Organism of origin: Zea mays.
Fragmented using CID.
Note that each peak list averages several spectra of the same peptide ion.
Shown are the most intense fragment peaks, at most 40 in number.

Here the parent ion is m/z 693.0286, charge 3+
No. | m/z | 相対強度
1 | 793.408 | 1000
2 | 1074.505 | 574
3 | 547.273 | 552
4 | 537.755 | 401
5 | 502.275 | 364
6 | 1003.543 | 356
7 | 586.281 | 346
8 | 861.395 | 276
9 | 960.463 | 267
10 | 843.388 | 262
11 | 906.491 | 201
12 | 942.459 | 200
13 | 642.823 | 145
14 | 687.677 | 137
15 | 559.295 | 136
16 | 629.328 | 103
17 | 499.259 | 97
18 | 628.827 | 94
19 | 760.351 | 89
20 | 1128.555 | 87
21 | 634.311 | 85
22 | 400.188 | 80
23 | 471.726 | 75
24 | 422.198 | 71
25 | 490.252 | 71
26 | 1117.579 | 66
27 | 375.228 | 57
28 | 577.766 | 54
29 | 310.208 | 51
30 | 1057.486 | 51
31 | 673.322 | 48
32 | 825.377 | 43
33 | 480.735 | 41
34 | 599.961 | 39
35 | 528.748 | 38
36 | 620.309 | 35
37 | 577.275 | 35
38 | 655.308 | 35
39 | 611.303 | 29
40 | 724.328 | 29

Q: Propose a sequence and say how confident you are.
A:
  VYHVSSSTVNPLVFGDLSR: 0.99

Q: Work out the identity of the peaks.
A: y(3) +LSR = 375.228; y(4) +D = 490.252; y(5) +G = 547.273; y(7) +VF = 793.408; y(8) +L = 906.491; y(9) +P = 1003.543; y(9)++ = 502.275; y(10) +N = 1117.579; y(10)++ = 559.295; b(3) +VYH = 400.188; b(4) +V = 499.259; b(6) +SS = 673.322; b(7) +S = 760.351; b(8) +T = 861.395; b(9) +V = 960.463; b(9)++ = 480.735; b(10) +N = 1074.505; b(10)++ = 537.755; b(12)++ +PL = 642.823; b(6)-H2O = 655.308; b(8)-H2O = 843.388; b(8)-H2O++ = 422.198; b(9)-H2O = 942.459; b(9)-H2O++ = 471.726; b(10)-NH3 = 1057.486; b(10)-H2O++ = 528.748; b(11)-H2O++ = 577.275; b(11)-NH3++ = 577.766; b(12)-NH3++ = 634.311; int(PLV) = 310.208; int(PLVFGD) = 629.328

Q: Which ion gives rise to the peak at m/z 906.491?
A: m/z 906.491, ion y(8), the last 8 residues (LVFGDLSR), charge 1+.

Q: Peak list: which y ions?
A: y3, y4, y5, y7, y8, y9 and y10.

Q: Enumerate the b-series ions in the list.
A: b3, b4, b6, b7, b8, b9, b10 and b12.